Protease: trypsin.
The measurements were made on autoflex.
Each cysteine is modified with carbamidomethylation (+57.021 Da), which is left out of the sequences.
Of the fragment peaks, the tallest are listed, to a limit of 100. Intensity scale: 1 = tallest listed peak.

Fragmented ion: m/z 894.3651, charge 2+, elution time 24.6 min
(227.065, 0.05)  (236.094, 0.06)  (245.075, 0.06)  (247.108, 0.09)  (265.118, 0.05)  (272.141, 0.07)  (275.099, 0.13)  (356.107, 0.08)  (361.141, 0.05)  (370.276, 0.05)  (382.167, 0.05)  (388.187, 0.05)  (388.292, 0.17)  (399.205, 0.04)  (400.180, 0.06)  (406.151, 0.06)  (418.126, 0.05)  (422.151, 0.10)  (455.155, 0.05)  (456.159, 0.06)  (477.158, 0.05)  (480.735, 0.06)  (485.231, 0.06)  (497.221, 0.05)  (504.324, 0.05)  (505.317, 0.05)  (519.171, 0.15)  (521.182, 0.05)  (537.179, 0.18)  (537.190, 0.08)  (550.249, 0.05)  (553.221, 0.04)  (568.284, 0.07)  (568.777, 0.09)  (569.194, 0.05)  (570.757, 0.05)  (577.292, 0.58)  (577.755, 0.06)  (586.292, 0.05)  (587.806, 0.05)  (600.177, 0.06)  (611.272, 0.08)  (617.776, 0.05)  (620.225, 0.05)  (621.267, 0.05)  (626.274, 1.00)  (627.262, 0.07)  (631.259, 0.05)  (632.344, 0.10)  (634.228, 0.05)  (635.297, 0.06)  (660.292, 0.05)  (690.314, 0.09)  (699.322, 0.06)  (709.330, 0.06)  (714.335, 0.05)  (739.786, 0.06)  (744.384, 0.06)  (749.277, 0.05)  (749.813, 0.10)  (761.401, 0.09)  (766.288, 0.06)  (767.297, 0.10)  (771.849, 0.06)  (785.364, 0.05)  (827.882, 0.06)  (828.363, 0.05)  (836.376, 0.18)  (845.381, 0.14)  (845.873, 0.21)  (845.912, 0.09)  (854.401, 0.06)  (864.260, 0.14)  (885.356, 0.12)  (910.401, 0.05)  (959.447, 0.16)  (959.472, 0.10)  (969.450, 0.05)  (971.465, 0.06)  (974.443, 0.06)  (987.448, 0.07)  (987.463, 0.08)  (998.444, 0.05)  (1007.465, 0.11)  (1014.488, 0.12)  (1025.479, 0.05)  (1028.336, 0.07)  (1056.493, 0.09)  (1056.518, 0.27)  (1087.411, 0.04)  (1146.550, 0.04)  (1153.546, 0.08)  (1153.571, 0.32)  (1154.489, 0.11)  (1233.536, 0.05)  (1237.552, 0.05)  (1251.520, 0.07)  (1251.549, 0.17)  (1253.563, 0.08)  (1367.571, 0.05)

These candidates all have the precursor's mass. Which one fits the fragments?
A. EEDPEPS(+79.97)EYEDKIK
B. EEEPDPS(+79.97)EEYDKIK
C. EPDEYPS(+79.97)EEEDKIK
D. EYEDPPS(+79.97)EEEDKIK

Option D: EYEDPPS(+79.97)EEEDKIK.

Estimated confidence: very high, 99%
Labelled peaks: y10^2 = 626.274 | y10-H3PO4^2 = 577.292 | y10-H3PO4 = 1153.571 | y9-H3PO4 = 1056.518 | b4 = 537.179 | y3 = 388.292 | y10 = 1251.549 | b4-H2O = 519.171 | precursor-H3PO4^2 = 845.381 | b2-H2O = 275.099 | precursor-H2O^2 = 885.356 | y9 = 1154.489 | y8-H3PO4 = 959.472 | b3 = 422.151 | y6 = 761.401 | y12-NH3^2 = 739.786 | y9^2 = 577.755 | y12-H3PO4^2 = 699.322 | internal-ED = 245.075 | y6-NH3 = 744.384 | a2 = 265.118 | y10-H2O = 1233.536 | b5 = 634.228 | internal-ED-H2O = 227.065 | y3-H2O = 370.276